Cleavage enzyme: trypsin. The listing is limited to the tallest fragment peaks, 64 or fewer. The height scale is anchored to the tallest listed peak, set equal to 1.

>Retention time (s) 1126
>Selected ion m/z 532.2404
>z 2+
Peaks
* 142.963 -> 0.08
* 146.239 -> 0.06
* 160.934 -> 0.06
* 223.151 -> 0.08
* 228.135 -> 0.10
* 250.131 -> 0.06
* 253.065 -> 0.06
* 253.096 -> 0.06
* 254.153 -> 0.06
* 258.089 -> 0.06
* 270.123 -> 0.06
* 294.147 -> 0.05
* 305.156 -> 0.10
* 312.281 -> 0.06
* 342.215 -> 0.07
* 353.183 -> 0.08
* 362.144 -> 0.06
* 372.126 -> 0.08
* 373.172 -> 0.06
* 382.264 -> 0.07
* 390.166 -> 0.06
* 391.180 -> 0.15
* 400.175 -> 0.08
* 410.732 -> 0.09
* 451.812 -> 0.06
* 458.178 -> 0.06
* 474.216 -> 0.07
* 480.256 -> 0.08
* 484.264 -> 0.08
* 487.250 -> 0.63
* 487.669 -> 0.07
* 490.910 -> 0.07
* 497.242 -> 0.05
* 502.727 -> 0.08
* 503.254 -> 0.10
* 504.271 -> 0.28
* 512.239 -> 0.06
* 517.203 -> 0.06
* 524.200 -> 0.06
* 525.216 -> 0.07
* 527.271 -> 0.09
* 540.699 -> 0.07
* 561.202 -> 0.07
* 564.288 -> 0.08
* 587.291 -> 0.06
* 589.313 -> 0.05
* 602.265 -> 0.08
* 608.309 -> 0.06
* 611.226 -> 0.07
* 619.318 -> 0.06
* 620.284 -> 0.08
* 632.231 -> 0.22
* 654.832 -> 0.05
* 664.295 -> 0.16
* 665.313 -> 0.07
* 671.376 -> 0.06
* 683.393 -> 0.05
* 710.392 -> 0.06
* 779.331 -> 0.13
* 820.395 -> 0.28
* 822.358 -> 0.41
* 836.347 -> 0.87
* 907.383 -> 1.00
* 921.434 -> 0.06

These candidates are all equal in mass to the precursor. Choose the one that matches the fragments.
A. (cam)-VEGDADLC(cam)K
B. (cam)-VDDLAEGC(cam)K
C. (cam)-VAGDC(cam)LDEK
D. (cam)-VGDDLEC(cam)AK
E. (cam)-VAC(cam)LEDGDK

C, peptide (cam)-VAGDC(cam)LDEK. Per candidate, the matched b and y ions number 1 for A, 1 for B, 9 for C, 1 for D and 3 for E.

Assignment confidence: highly likely, 85%
Labelled peaks: {"y3": 391.18, "y4": 504.27, "y5": 664.30, "y6": 779.33, "y6++": 390.17, "y7": 836.35, "y8": 907.38, "b2": 228.14, "b4": 400.18, "y3-H2O": 373.17}